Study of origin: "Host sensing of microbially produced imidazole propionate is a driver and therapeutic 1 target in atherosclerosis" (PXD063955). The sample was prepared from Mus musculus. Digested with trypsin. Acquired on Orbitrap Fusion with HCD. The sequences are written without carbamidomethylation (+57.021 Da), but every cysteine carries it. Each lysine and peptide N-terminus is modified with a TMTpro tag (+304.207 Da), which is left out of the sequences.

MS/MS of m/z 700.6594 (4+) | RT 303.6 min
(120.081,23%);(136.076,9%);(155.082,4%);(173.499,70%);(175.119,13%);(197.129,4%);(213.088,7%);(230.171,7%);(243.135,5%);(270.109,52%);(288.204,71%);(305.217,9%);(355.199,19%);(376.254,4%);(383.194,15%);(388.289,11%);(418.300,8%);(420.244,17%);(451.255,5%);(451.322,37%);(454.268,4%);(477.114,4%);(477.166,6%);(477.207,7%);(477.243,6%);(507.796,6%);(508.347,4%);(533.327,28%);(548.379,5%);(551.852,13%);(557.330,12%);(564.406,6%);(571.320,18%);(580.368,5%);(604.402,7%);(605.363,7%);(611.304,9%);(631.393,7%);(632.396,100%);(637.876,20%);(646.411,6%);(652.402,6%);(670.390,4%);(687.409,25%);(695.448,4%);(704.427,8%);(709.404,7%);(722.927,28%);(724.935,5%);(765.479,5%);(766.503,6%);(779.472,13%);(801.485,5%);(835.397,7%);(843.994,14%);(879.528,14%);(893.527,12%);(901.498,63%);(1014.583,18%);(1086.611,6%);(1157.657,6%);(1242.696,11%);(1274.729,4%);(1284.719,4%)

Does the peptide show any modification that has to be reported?
No modification to report.

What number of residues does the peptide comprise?
Number of residues: 21.

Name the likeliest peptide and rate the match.
DIVPGDIVEIAVGDKVPADIR
Conf.: high

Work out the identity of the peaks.
155.082: internal PG
175.119: y1
197.129: internal VP
243.135: internal EI
270.109: internal PGD
288.204: y2
305.217: whole tag
383.194: internal PGDI
420.244: b1
533.327: b2
551.852: y7^2
571.320: y5
604.402: a3
605.363: internal GDK
611.304: internal PGDIVE
632.396: b3
637.876: y9^2
670.390: y6
687.409: y10^2
704.427: internal VGDK
722.927: y11^2
779.472: y12^2
843.994: y13^2
893.527: y14^2
901.498: b6
1014.583: b7
1242.696: b9

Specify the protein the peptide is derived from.
Sarcoplasmic/endoplasmic reticulum calcium ATPase 2 (Atp2a2, O55143), residues 144 to 164.

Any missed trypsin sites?
1, on the C-terminal side of K15.

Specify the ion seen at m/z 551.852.
m/z 551.852 is labelled y7^2, which refers to the last 7 residues (KVPADIR), charge 2+.

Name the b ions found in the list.
b1, b2, b3, b6, b7 and b9.